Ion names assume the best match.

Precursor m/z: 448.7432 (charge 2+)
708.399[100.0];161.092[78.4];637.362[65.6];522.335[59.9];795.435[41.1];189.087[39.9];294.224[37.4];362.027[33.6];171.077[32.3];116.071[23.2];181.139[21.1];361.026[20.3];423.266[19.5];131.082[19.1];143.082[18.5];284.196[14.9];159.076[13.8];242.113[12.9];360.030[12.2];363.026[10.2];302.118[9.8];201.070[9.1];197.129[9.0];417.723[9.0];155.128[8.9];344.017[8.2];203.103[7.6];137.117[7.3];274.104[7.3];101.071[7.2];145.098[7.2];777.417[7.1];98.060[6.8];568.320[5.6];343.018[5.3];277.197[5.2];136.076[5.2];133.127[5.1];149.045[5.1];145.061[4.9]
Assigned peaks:
708.399 → y6
161.092 → a2
637.362 → y5
522.335 → y4
795.435 → y7
189.087 → b2
294.224 → y2
171.077 → b2-H2O
181.139 → y1
423.266 → y3
131.082 → int(SA-CO)
159.076 → int(SA)
242.113 → b3-H2O
274.104 → int(SAD)
777.417 → y7-H2O
277.197 → y2-NH3
Top hit: TSADVEIR(+6.02) (secure, 99%)
PTMs: a heavy SILAC label on R8
Calculated monoisotopic mass: 895.4706 Da
Error: +1.3 ppm
Explained intensity: 69%
Bonds covered: 7 of 7
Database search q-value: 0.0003
Protein match: Helicase SRCAP (SRCAP, Q6ZRS2)
Position in protein: 2724-2731
Organism: Homo sapiens
Neutral mass: 895.472 Da

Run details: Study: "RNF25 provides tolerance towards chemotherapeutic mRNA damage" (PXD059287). The origin of the sample is Homo sapiens. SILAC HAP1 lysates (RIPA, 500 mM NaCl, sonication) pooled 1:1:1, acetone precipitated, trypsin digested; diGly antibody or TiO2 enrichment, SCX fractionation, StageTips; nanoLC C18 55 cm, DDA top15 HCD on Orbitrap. Sample conditions: strain: HAP1; material: cells; dose: 5 µM; time: 4 hours; extract: diGly (ubiquitin remnant) peptide enrichment. Digestion was done with trypsin. Run on Q Exactive Plus, fragmented with HCD.